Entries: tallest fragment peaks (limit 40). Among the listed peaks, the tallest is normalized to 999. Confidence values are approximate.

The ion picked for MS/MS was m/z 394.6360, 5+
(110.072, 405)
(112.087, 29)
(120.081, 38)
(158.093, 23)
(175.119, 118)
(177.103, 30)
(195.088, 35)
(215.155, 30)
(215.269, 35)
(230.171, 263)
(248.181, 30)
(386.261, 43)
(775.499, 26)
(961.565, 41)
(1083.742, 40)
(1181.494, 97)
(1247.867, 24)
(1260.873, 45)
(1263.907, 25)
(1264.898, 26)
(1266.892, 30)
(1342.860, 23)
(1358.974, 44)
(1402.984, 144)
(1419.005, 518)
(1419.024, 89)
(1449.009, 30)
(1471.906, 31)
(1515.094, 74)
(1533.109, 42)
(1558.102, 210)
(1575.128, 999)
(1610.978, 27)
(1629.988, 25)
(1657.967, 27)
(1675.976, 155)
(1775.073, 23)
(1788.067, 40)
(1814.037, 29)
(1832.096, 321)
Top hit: HGFREGTTPK[TMT6plex]PK[TMT6plex]R
Conf.: almost certain
PTMs: a TMT 6/10/11-plex tag on K10 and a TMT 6/10/11-plex tag on K12
Molecular formula: C82[13C]8H147N25[15N]2O22
Matched intensity: 32%
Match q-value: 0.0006
Organism: Homo sapiens
Precursor neutral mass: 1968.144 Da
Order not shown by the fragments: F3-R4, G6-T8, P9-K12
Assignments:
110.072 → immonium H
1832.096 → y12
230.171 → intact tag
175.119 → y1
1083.742 → y5
120.081 → immonium F
195.088 → b2
1471.906 → y9
112.087 → immonium R-NH3
1610.978 → y10-NH3
1775.073 → y11
158.093 → y1-NH3
1342.860 → y8

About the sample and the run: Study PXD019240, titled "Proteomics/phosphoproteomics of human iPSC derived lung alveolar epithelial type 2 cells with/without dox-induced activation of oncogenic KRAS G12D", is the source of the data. The sample is from Homo sapiens. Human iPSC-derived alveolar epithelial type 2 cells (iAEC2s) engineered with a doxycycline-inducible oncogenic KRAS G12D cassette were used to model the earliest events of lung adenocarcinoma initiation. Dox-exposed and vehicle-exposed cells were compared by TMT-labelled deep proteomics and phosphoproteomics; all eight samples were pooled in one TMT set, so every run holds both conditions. The sample: strain: iPSC line with NKX2-1 GFP and SFTPC tdTomato reporters; material: iPSC-derived alveolar epithelial type 2 cells; genotype: doxycycline-inducible KRAS G12D in AAVS1; extract: whole proteome; tmt mix: doxycycline vs vehicle. Cleavage enzyme: trypsin. Source instrument: Q Exactive HF-X. Fragment m/z values are singly charged equivalents where a charge could be assigned, and as recorded otherwise.